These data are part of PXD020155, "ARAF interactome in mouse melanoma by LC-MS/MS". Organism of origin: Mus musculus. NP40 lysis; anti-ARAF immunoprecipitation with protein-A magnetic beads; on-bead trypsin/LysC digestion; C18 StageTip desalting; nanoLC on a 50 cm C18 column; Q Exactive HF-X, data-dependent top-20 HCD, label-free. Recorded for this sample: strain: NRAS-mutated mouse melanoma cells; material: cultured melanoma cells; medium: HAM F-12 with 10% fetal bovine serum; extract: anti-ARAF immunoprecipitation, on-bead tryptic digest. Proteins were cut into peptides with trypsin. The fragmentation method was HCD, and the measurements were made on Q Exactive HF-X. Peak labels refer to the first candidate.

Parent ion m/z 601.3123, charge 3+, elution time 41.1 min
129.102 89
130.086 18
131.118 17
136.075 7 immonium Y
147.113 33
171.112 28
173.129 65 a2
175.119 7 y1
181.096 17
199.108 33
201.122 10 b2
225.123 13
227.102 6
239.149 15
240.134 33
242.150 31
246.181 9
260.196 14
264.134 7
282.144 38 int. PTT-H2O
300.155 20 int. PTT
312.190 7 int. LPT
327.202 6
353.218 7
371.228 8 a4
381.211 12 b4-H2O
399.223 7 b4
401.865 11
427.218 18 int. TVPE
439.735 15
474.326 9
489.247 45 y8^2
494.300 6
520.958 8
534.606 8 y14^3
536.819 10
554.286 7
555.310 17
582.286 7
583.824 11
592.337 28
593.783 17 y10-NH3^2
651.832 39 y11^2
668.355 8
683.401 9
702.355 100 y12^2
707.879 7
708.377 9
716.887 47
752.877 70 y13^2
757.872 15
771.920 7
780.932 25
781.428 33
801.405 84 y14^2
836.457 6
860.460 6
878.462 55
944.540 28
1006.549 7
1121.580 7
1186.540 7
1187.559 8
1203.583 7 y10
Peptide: SLPTTVPESPNYRNAR (fairly high)
PTMs: none | Elemental formula: C77H124N24O26 | Mass error: +1.8 ppm | Bond coverage: 7 of 15 | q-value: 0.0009 | Protein: La-related protein 1 (Larp1, Q6ZQ58) | Organism: Mus musculus | Precursor neutral mass: 1800.915 Da | Order taken from the database: S1-L2, P7-E8, S9-A15